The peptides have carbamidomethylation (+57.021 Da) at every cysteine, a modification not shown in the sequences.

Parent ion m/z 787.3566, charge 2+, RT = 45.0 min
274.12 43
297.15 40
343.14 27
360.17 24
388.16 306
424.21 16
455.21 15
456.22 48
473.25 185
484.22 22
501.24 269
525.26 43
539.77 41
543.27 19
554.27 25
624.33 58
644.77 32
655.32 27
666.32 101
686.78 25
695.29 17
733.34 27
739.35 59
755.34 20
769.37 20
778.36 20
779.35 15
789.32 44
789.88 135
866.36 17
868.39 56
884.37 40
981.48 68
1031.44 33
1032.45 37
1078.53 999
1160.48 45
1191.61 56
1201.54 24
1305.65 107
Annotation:
  755.34 y6
  884.37 y7 +E
  1031.44 y8 +F
  1160.48 y9 +E
  644.77 y10^2 +Q
  695.29 y11^2 +T
  543.27 b5
  866.36 y7-H2O
  686.78 y11-NH3^2
  525.26 b5-H2O
  778.36 parent-H2O^2
  1032.45 y8 M+1
Top hit: AITQEFENFDTMK
Probability: 90%
Modified residues: none
Theoretical neutral mass: 1572.7130 Da
Precursor error: -9.1 ppm
Explained intensity: 11%
Cleavages seen: 6 of 12
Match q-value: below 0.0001
Neutral mass: 1572.699 Da

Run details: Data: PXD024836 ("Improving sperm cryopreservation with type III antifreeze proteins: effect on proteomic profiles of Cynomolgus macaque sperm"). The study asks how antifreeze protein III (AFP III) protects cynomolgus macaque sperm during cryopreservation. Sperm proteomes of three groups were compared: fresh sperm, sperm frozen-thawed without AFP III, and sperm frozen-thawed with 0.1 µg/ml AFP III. Proteins were proteolysed with trypsin. Tandem mass spectra were obtained on timsTOF Pro.